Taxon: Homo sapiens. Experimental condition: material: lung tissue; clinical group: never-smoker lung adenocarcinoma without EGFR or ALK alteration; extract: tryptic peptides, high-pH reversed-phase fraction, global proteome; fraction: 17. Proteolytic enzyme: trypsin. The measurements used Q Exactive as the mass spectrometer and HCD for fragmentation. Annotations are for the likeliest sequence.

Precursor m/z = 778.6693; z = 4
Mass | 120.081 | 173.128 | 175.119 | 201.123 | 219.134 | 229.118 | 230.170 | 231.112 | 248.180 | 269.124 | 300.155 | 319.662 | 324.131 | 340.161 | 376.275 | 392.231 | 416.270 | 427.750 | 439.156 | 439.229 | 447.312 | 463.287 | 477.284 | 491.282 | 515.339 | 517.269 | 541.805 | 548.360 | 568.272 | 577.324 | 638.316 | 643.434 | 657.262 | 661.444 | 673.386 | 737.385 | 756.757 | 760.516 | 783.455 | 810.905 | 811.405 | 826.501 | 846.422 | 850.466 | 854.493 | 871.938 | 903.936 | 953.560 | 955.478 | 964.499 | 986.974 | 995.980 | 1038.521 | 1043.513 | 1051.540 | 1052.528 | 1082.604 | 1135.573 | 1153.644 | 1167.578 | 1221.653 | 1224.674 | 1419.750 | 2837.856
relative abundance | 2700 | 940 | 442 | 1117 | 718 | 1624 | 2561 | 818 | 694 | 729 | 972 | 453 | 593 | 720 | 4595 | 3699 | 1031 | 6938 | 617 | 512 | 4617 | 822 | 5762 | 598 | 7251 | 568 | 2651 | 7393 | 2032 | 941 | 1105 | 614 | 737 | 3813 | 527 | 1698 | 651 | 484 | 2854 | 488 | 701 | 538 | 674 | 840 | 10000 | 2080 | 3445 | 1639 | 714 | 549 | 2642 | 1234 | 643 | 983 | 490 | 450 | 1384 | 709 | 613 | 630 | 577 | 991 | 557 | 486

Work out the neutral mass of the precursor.
Computed: 3110.648 Da. Method: (m/z − 1.00728) × 4.

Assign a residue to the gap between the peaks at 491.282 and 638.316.
Measured gap 147.034 versus residue mass 147.035: a match to methionine (M) with oxidation.

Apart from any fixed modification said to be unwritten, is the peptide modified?
Modified: yes (a TMT 6/10/11-plex tag on the N-terminus, oxidation on M3 and a TMT 6/10/11-plex tag on K24).

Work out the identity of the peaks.
F immonium at 120.081; cleaved tag at 230.170; internal DHA at 324.131; y1 at 376.275; internal DHAD at 439.156; y2 at 447.312; a2 at 463.287; b2 at 491.282; y3 at 548.360; b3 at 638.316; y4-H2O at 643.434; y4 at 661.444; b4-CH4SO at 673.386; b4 at 737.385; y5 at 760.516; b12++ at 810.905; b12++ 13C at 811.405; b13++ at 846.422; b5 at 850.466; b14++ at 903.936; b16-H2O++ at 986.974; b16++ at 995.980; b17-H2O++ at 1043.513; b7 at 1051.540; b17++ at 1052.528; b19-H2O++ at 1167.578; b9 at 1221.653; b11-CH4SO at 1419.750

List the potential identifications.
- (tmt)-NFM(ox)VINSVAFDHADPSIFTVLTAK(tmt) | secure